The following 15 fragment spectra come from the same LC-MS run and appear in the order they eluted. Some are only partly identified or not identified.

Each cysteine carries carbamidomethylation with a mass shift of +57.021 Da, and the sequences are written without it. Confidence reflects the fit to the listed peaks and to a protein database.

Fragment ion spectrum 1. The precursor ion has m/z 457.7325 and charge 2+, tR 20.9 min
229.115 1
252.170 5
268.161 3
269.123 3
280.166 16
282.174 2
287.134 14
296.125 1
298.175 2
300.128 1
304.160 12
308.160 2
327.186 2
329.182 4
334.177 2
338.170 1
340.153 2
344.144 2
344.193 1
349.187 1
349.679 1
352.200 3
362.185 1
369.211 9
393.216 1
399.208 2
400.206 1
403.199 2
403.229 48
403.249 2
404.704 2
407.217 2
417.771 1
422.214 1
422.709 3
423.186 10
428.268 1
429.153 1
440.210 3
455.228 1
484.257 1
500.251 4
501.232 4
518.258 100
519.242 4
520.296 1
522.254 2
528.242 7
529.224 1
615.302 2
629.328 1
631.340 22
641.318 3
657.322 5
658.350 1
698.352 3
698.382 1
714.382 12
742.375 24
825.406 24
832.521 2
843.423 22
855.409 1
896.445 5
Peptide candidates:
1. AET[Dehydrated]LDVER (0.85)
2. AE[Dehydrated]TLDVER (0.05)
Identified fragments, assuming the first:
- y2-NH3, 287.134
- y2, 304.160
- internal DVE, 344.144
- y3, 403.229
- y7++, 422.214
- y4-H2O, 500.251
- y4-NH3, 501.232
- y4, 518.258
- y5, 631.340
- y6, 714.382
- y7-H2O, 825.406
- y7, 843.423

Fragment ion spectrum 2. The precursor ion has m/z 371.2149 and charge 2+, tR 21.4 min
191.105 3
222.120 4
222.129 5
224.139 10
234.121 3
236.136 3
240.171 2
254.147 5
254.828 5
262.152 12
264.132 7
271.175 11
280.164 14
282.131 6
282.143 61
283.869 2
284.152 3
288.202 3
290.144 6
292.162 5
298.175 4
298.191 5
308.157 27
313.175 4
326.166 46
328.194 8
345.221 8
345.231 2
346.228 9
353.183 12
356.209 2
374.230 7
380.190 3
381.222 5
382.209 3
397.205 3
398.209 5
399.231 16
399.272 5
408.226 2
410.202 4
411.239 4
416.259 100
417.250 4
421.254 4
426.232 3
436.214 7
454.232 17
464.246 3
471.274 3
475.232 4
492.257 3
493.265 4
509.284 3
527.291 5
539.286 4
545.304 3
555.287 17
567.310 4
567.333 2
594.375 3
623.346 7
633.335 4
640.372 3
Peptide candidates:
1. TLE[Dehydrated]AGLR (0.75)
2. T[Dehydrated]LEAGLR (0.10)
Identified fragments, assuming the first:
- y2-NH3, 271.175
- y2, 288.202
- a3, 298.175
- b3-H2O, 308.157
- b3, 326.166
- y3-NH3, 328.194
- y3, 345.221
- b4, 397.205
- y4-NH3, 399.231
- y4, 416.259
- a5, 426.232
- b5-H2O, 436.214
- b5, 454.232
- y5-H2O, 509.284
- y5, 527.291
- b6, 567.310
- y6-NH3, 623.346
- y6, 640.372

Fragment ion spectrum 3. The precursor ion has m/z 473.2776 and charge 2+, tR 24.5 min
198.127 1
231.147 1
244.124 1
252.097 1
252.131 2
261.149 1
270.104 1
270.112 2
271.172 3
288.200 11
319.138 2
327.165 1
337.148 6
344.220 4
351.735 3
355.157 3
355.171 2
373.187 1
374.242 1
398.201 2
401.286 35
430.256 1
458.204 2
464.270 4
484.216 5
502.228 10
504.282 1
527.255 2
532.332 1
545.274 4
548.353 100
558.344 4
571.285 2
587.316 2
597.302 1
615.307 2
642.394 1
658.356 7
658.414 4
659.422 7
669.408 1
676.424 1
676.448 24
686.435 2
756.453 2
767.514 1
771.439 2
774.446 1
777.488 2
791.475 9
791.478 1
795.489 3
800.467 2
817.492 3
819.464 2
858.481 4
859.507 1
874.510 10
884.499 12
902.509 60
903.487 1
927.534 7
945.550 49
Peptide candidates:
1. AT[Dehydrated]DKFIIR (0.90)
Identified fragments:
- b3-H2O, 252.097
- b3, 270.112
- y2-NH3, 271.172
- y2, 288.200
- internal T[Dehydrated]DK, 327.165
- internal FII, 374.242
- b4, 398.201
- y3, 401.286
- p-H2O++, 464.270
- internal DKFI, 504.282
- b5-H2O, 527.255
- b5, 545.274
- y4, 548.353
- b6, 658.356
- y5-NH3, 659.422
- y5, 676.448
- b7, 771.439
- y6-NH3, 774.446
- y6, 791.478
- y7, 874.510
- p, 945.550

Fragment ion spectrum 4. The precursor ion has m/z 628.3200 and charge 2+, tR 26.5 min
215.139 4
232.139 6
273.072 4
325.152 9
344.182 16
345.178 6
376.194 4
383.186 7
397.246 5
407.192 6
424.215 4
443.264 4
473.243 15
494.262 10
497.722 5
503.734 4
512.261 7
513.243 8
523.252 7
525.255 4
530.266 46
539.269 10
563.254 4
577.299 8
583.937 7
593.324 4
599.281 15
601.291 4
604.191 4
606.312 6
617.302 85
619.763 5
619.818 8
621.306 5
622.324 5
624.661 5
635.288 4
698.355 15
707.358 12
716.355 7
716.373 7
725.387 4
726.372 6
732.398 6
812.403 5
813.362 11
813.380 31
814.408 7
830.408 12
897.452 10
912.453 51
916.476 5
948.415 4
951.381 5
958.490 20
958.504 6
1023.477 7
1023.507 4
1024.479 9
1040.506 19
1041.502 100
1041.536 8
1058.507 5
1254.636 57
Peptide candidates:
1. TLEVN[Ammonia-loss]VSGPGSGR (0.50)
2. something else (0.50)
Identified fragments:
- b2, 215.139
- y2, 232.139
- b3, 344.182
- y4, 376.194
- y9++, 407.192
- y5, 473.243
- y6-H2O, 512.261
- y6-NH3, 513.243
- y6, 530.266
- y7-H2O, 599.281
- y7, 617.302
- y8-H2O, 698.355
- y8, 716.373
- b7, 726.372
- y9, 813.380
- y10, 912.453
- y11-H2O, 1023.477
- b11, 1024.479
- y11, 1041.502

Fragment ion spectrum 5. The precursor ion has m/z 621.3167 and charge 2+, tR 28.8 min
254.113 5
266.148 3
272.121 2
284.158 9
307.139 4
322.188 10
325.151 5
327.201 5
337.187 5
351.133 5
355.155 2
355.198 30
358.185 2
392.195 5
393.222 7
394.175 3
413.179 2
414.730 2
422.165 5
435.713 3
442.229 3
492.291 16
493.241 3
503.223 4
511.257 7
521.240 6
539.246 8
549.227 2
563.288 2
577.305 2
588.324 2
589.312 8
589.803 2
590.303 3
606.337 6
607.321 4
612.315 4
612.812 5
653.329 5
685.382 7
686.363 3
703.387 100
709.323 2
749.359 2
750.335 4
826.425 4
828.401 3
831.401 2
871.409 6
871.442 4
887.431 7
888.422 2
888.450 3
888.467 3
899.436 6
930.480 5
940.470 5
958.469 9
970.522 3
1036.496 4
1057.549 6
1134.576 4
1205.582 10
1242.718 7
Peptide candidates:
1. SPSVAN[Ammonia-loss]PNVAFR (0.70)
2. something else (0.30)
Identified fragments:
- b3-H2O, 254.113
- internal PSV-H2O, 266.148
- b3, 272.121
- internal PSV, 284.158
- y2, 322.188
- internal PSVA, 355.198
- y7-NH3++, 392.195
- y3, 393.222
- b5, 442.229
- y4, 492.291
- b6-H2O, 521.240
- b6, 539.246
- y5-NH3, 589.312
- y5, 606.337
- p-H2O++, 612.315
- p-NH3++, 612.812
- y6-NH3, 686.363
- y6, 703.387
- b8, 750.335
- b9-H2O, 831.401
- y8, 871.442
- y9, 970.522
- y10, 1057.549

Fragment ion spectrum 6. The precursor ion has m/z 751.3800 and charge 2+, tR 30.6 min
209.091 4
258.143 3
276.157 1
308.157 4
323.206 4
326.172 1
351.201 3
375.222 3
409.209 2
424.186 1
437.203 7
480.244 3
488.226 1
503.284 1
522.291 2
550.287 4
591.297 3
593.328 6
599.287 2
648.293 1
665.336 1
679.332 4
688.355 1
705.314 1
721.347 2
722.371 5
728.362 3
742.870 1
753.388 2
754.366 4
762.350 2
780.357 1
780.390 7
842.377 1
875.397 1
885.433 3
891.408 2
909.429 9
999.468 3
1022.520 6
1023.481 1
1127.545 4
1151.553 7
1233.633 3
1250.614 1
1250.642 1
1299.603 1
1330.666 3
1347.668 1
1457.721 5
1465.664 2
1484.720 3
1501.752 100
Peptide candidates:
1. AT[Dehydrated]PVELEYNQVEK (0.85)
2. something else (0.15)
Identified fragments:
- y2-H2O, 258.143
- y2, 276.157
- internal PVE-H2O, 308.157
- a4, 323.206
- internal PVE, 326.172
- b4, 351.201
- y3, 375.222
- internal T[Dehydrated]PVE, 409.209
- b5, 480.244
- y4, 503.284
- b6, 593.328
- y11-H2O++, 665.336
- b7, 722.371
- p-NH3++, 742.870
- y6, 780.390
- b8, 885.433
- y7-H2O, 891.408
- y7, 909.429
- b9, 999.468
- y8, 1022.520
- b10, 1127.545
- y9, 1151.553
- y10, 1250.614
- y11-NH3, 1330.666
- y11, 1347.668
- p, 1501.752

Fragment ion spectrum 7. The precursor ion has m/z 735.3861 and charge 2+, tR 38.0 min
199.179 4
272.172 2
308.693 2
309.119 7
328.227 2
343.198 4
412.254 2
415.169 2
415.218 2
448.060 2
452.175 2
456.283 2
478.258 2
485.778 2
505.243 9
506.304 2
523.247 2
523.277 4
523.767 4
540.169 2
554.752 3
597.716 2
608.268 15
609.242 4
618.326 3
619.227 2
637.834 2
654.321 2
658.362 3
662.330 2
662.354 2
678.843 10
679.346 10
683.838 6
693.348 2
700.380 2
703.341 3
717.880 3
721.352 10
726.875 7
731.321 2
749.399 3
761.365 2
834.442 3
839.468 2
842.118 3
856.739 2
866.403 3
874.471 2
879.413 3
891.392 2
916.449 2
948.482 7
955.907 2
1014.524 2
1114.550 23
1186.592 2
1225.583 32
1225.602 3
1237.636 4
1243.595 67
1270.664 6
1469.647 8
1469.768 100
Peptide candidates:
1. LIES[Dehydrated]PNLLNEMSK (0.90)
Identified fragments:
- a2, 199.179
- a3, 328.227
- y5, 608.268
- b6-H2O, 618.326
- y12++, 678.843
- y12++ M+1, 679.346
- y6-H2O, 703.341
- y6, 721.352
- p-NH3++, 726.875
- y7, 834.442
- y8, 948.482
- y10, 1114.550
- y11-H2O, 1225.583
- y11, 1243.595
- p, 1469.768

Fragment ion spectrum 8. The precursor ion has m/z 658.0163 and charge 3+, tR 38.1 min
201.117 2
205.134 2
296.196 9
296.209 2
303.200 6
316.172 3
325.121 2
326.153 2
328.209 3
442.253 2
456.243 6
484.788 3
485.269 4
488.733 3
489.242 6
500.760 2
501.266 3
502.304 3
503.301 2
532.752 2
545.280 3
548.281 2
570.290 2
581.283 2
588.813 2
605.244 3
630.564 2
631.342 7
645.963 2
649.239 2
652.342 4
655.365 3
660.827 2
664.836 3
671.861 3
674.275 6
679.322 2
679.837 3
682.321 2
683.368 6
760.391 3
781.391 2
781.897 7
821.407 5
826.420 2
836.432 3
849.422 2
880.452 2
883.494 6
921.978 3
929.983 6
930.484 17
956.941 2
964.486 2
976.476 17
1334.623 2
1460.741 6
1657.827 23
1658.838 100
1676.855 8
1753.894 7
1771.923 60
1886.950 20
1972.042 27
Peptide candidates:
1. LSLPTKENLDT[Dehydrated]FEQAVGK (0.55)
2. LSLPTKENLD[Dehydrated]TFEQAVGK (0.30)
3. something else (0.15)
Identified fragments, assuming the first:
- b3-H2O, 296.196
- y3, 303.200
- y6++, 316.172
- b8++, 442.253
- internal PTKE, 456.243
- y5-NH3, 485.269
- y9++, 488.733
- y5, 502.304
- y10++, 545.280
- internal PTKEN, 570.290
- b11-H2O++, 588.813
- y6, 631.342
- p-NH3+++, 652.342
- internal PTKENL, 683.368
- y7-H2O, 760.391
- y14++, 781.391
- y15-NH3++, 821.407
- b15-H2O++, 826.420
- b8, 883.494
- y17++, 929.983
- y9, 976.476
- y13, 1460.741
- y15, 1658.838
- y16-H2O, 1753.894
- y16, 1771.923
- p, 1972.042

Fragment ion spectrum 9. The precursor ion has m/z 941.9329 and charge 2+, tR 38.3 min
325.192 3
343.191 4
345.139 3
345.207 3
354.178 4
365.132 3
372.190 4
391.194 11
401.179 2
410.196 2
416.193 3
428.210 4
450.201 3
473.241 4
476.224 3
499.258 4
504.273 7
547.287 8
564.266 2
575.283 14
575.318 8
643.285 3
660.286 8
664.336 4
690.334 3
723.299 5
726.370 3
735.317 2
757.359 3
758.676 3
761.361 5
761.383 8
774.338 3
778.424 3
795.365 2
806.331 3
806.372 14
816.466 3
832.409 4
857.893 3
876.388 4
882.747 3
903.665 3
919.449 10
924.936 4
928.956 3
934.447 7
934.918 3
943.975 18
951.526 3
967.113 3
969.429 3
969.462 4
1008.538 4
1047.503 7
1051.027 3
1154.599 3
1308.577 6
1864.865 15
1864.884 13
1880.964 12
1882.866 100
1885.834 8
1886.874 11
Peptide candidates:
1. N[Deamidated]GVVGFCTQSAADALESR (0.95)
Identified fragments:
- internal SAAD, 345.139
- y3, 391.194
- b5-H2O, 410.196
- b5, 428.210
- y4, 504.273
- a6, 547.287
- b6, 575.283
- y5, 575.318
- y6, 690.334
- b7, 735.317
- y7, 761.383
- y15++, 806.372
- y8, 832.409
- y9, 919.449
- y10, 1047.503
- b13, 1308.577
- p, 1882.866

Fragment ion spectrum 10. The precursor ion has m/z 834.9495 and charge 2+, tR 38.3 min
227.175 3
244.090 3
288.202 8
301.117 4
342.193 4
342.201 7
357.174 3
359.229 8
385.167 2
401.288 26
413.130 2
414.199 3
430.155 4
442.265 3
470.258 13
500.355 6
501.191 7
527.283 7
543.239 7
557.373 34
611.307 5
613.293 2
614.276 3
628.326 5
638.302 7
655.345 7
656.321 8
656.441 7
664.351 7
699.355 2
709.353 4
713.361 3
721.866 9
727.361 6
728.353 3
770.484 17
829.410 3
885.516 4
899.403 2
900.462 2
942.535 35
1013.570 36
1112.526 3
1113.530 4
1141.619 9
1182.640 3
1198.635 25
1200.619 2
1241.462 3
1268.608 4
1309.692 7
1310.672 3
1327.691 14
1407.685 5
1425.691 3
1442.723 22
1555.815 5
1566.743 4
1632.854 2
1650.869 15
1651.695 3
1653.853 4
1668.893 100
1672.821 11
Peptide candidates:
1. LLDQGQ[Deamidated]AGDNVGVLLR (0.60)
2. LLDQ[Deamidated]GQAGDNVGVLLR (0.35)
Identified fragments, assuming the first:
- b2, 227.175
- internal DQ, 244.090
- y2, 288.202
- b3, 342.201
- internal LDQ, 357.174
- y3, 401.288
- internal LDQG, 414.199
- internal DQGQ[Deamidated], 430.155
- a4, 442.265
- b4, 470.258
- y4, 500.355
- b5, 527.283
- y5, 557.373
- a6, 628.326
- b6-H2O, 638.302
- y13-H2O++, 655.345
- b6, 656.321
- y6, 656.441
- y13++, 664.351
- b7-H2O, 709.353
- y14-NH3++, 713.361
- y14++, 721.866
- b7, 727.361
- y7, 770.484
- y8, 885.516
- b9, 899.403
- y9, 942.535
- y10, 1013.570
- b11, 1112.526
- b11 M+1, 1113.530
- b13, 1268.608
- y13-H2O, 1309.692
- y13-NH3, 1310.672
- y13, 1327.691
- y14-NH3, 1425.691
- y14, 1442.723
- y15, 1555.815
- p, 1668.893

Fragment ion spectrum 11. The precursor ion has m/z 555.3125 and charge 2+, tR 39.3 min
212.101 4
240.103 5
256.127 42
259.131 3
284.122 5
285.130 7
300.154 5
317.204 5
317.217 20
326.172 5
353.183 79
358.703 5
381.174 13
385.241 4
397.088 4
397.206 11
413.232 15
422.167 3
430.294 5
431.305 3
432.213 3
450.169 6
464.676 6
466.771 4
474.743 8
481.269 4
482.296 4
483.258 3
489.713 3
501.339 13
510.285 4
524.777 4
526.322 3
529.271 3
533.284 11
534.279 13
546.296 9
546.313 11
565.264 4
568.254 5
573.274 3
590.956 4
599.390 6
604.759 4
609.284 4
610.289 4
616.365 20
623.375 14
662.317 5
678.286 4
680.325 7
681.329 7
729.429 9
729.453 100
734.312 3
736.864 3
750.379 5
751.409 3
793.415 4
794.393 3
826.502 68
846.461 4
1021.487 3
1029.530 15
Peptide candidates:
1. SN[Ammonia-loss]VPLDAILGK (0.70)
2. something else (0.30)
Identified fragments:
- a3, 256.127
- b3, 284.122
- internal LDA, 300.154
- y3, 317.217
- internal PLD, 326.172
- a4, 353.183
- b4, 381.174
- internal PLDA, 397.206
- y5, 501.339
- p-H2O++, 546.313
- b6, 609.284
- y6, 616.365
- internal PLDAIL, 623.375
- b7-H2O, 662.317
- b7, 680.325
- y7, 729.453
- b8, 793.415
- y8, 826.502

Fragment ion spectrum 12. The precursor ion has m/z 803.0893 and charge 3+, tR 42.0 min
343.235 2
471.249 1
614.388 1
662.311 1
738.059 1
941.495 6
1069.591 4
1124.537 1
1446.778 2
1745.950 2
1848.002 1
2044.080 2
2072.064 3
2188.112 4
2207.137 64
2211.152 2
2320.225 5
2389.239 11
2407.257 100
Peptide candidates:
1. SLYTNT[Dehydrated]WLYTIKPDDISAPVK (0.40)
2. SLYT[Dehydrated]NTWLYTIKPDDISAPVK (0.35)
3. S[Dehydrated]LYTNTWLYTIKPDDISAPVK (0.10)
Identified fragments, assuming the first:
- y3, 343.235
- y9++, 471.249
- y6, 614.388
- b6, 662.311
- y9, 941.495
- y10, 1069.591
- b9, 1124.537
- y13, 1446.778
- y15, 1745.950
- y18, 2044.080
- y19, 2207.137
- y20, 2320.225
- p, 2407.257

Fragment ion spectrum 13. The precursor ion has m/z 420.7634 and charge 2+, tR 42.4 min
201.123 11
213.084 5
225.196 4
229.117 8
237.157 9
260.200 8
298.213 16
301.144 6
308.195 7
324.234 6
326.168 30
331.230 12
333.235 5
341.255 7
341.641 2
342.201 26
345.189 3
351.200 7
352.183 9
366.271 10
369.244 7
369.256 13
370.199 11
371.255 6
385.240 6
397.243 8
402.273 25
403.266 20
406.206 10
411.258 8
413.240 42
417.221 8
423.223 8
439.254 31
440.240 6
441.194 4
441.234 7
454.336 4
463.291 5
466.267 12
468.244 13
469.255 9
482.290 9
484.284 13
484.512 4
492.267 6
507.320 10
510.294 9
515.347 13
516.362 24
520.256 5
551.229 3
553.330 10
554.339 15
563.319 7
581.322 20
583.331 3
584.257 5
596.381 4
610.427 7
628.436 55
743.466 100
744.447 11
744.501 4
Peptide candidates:
1. PDLLAAIK (0.99)
Identified fragments:
- internal DL-CO, 201.123
- b2, 213.084
- internal DL, 229.117
- y2, 260.200
- internal LLA, 298.213
- b3, 326.168
- y3, 331.230
- internal DLL, 342.201
- y4-NH3, 385.240
- y4, 402.273
- a4, 411.258
- internal DLLA, 413.240
- b4, 439.254
- b5, 510.294
- y5, 515.347
- a6, 553.330
- b6-H2O, 563.319
- b6, 581.322
- y6, 628.436
- y7, 743.466

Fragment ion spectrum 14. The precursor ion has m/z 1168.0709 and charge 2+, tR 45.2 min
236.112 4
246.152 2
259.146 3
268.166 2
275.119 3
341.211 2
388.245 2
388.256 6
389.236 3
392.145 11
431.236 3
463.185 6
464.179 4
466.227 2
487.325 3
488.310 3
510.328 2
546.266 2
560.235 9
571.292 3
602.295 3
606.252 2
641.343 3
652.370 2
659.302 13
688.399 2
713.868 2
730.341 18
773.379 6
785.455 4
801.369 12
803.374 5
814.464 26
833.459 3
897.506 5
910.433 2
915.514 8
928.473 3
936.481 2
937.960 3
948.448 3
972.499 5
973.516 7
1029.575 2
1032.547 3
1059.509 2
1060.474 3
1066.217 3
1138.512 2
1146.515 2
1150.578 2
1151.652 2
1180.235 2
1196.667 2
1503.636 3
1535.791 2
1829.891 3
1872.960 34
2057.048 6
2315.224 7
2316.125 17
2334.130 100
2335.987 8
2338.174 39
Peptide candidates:
1. DFEAPVAAFEDIDTPTQ[Deamidated]VIQK (0.50)
2. DFEAPVAAFEDIDTPTQVIQ[Deamidated]K (0.10)
3. something else (0.40)
Identified fragments, assuming the first:
- internal APV, 268.166
- y3, 388.256
- b3, 392.145
- b4, 463.185
- y4, 487.325
- b5, 560.235
- b6, 659.302
- b7, 730.341
- a8, 773.379
- b8, 801.369
- y7, 814.464
- y8-H2O, 897.506
- y8, 915.514
- y17-NH3++, 928.473
- b9, 948.448
- y18++, 972.499
- y17, 1872.960

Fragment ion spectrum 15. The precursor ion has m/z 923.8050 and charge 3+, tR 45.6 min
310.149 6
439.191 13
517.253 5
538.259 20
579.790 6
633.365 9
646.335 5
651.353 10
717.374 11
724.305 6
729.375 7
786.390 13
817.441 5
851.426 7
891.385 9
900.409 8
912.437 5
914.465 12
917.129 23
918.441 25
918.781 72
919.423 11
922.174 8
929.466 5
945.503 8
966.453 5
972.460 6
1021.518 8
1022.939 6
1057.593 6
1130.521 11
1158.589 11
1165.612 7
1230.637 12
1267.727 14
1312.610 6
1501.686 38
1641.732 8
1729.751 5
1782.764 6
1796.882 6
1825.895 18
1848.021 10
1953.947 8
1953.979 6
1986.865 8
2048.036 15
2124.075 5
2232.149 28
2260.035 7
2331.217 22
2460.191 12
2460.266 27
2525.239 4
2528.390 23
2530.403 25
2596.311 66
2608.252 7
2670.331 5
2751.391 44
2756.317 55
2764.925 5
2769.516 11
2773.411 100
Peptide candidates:
1. TAHEVLAELGHNN[Deamidated]DPLLQVAQELEK (0.50)
2. TAHEVLAELGHN[Deamidated]NDPLLQVAQELEK (0.45)
Identified fragments, assuming the first:
- b3, 310.149
- b4, 439.191
- b5, 538.259
- b11++, 579.790
- y5, 646.335
- b6, 651.353
- y6, 717.374
- b8, 851.426
- b10, 1021.518
- y9, 1057.593
- b11, 1158.589
- y22++, 1230.637
- y11, 1267.727
- b17, 1825.895
- b18, 1953.979
- y18, 2048.036
- b20, 2124.075
- y20, 2232.149
- y21, 2331.217
- y22, 2460.266

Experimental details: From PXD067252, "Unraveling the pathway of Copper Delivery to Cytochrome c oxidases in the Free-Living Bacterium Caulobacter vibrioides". Sample origin: Caulobacter vibrioides NA1000. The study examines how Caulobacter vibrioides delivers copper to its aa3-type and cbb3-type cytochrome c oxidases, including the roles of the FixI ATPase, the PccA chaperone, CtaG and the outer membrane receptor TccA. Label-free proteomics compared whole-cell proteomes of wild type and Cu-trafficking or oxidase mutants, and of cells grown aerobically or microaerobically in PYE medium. Experimental condition: strain: NA1000; material: whole cells. The protein sample was treated with trypsin for digestion. Measured on timsTOF Pro.